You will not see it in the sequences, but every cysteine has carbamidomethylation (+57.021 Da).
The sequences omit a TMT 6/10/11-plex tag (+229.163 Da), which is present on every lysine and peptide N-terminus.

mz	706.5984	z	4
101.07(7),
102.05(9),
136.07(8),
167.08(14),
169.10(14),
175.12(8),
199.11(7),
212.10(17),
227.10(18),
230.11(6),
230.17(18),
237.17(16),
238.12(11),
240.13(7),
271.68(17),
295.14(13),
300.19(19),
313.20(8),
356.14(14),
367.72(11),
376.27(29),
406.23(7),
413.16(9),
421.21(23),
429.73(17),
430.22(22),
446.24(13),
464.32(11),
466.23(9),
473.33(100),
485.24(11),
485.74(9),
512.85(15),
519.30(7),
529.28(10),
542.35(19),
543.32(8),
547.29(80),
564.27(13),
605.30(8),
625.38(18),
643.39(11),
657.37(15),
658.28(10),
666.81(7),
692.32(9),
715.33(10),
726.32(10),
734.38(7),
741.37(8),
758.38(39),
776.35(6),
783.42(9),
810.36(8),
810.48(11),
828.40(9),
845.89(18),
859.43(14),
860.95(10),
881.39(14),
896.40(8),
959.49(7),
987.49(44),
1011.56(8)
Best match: SETPNTQPEEGPSIEGLSTS(+79.97)PK - 0.99
Mods: phosphorylation on S20
Precursor error: +0.6 ppm
Matched intensity: 54%
Bond coverage: 9 of 21
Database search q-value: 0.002
From protein: ADP-ribosylation factor GTPase-activating protein 2 (arfgap2, A0A8M2B5S0)
Residues: 192-213
Measured neutral mass: 2822.364 Da
Peptide ends: one end was not made by the enzyme
Annotated peaks: 473.33 y2 | 547.29 b3 | 987.49 b7 | 758.38 b5 | 376.27 y1 | 542.35 y3-H3PO4 | 227.10 int PE | 230.17 whole tag | 271.68 y3-H3PO4 2+ | 212.10 int PN | 237.17 y2 2+ | 356.14 int PEE | 859.43 b6 | 446.24 b2 | 643.39 y4-H3PO4 | 529.28 b3-H2O | 413.16 int PEEG | 102.05 imm. E | 828.40 y5 | 741.37 y4 | 101.07 imm. Q | 199.11 int TP | 519.30 a3 | 959.49 a7 | 230.11 int TQ

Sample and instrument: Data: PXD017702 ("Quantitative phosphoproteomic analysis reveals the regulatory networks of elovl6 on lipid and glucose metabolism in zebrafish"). Derived from Danio rerio. Conditions of this sample: material: liver; extract: IMAC phosphopeptide enrichment; tmt mix: wild type and elovl6 knockout livers. The protease here was trypsin. Instrument and fragmentation method: Q Exactive Plus, HCD.